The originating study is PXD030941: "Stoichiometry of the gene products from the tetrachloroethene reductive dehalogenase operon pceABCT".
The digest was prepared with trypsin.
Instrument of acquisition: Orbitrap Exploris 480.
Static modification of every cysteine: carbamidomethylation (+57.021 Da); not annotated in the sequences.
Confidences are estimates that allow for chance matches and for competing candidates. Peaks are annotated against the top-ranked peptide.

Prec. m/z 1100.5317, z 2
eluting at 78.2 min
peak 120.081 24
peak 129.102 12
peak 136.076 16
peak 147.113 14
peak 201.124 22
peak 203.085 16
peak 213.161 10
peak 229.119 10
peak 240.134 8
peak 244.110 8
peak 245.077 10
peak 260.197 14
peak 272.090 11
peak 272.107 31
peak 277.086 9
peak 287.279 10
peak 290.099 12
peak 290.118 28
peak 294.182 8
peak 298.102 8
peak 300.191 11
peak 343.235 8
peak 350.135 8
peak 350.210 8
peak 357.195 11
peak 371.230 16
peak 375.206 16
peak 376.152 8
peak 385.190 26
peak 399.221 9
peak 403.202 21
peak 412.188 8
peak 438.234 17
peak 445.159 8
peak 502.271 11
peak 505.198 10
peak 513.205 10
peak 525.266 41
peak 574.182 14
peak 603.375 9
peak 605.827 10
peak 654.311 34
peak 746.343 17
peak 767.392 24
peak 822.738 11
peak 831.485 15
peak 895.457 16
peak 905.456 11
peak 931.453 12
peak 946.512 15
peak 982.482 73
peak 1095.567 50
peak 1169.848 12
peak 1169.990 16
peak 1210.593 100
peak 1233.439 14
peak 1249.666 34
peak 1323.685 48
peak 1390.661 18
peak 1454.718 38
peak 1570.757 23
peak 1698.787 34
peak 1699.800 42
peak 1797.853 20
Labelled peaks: y1 +K (147.11), y2 +F (294.18), y4 +GS (438.23), y5 +S (525.27), y6 +E (654.31), y7 +L (767.39), y8 +Q (895.46), y9 +S (982.48), y10 +L (1095.57), y11 +D (1210.59), y12 +L (1323.69), y13 +M (1454.72), y15 +ED (1698.79), y16 +V (1797.85), b2 +MA (203.09), b3 +S (290.12), b4 +L (403.20), b5 +V (502.27), b7 +ED (746.34), y1-18 (129.10), b3-18 (272.11), b4-18 (385.19), a4 (375.21), int SL (201.12), int LV (213.16), int VE (229.12), int ED (245.08), int SLV (300.19), int ASLV (371.23), F immonium (120.08), y15 13C (1699.80)
Possible peptides:
1) MASLVEDMLDLSQLESGSFK	0.99
Elemental formula: C94H154N22O34S2
Theoretical neutral mass: 2199.0439 Da
Mass error: +2.2 ppm
Bonds covered: 16 of 19
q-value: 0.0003
Order not fixed by the main ion series: M1-A2, E6-D7, G17-S18